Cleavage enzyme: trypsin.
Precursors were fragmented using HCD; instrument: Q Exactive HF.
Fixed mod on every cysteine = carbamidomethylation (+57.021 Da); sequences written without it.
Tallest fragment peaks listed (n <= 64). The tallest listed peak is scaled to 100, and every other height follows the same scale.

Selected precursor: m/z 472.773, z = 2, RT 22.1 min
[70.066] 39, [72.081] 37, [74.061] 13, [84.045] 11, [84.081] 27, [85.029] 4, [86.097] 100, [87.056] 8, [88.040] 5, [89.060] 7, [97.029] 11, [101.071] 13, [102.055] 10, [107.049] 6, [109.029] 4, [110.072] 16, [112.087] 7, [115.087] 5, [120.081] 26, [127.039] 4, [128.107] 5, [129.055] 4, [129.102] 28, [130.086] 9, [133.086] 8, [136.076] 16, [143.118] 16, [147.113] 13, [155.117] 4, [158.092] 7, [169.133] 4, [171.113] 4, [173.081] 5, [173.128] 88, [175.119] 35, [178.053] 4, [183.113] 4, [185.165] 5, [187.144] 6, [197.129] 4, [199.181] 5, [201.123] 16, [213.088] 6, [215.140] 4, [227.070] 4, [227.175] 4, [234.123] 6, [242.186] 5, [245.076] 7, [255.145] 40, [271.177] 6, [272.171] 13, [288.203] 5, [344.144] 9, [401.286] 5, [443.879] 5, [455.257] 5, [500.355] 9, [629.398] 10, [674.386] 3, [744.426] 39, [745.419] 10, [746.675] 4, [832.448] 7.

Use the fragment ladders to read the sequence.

Precursor neutral mass is 943.531 Da (m/z 472.773, charge state 2+).

The y-ion series, read from the C-terminus, with a start of 19.018 (water plus a proton):
y1 175.119: +156.101 = R
y2 288.203: +113.084 = L/I
y3 401.286: +113.083 = L/I
y4 500.355: +99.069 = V
y5 629.398: +129.043 = E
y6 744.426: +115.028 = D
Subtracting the last y ion from MH+: 200.11 = a gap (could be L/I + S, or T + V, in either order)

What the steps support is [200.11 Da]DEVLLR; they leave the rest open. L = Leu or Ile.

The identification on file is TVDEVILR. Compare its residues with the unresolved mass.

The gap of 200.11 is TV, calculated 200.116.
Peptide mass: 943.534 Da (calculated).

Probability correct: 99%
What each peak is: imm(V) at 72.08; a1 at 74.06; imm(E-H2O) at 84.05; imm(L/I) at 86.10; imm(D) at 88.04; imm(E) at 102.06; imm(R-NH3) at 112.09; y1-NH3 at 158.09; a2 at 173.13; y1 at 175.12; b2-H2O at 183.11; int IL-CO at 199.18; b2 at 201.12; int IL at 227.18; int DE at 245.08; y2-NH3 at 271.18; y2 at 288.20; int VDE at 344.14; y3 at 401.29; y4 at 500.36; y5 at 629.40; y6 at 744.43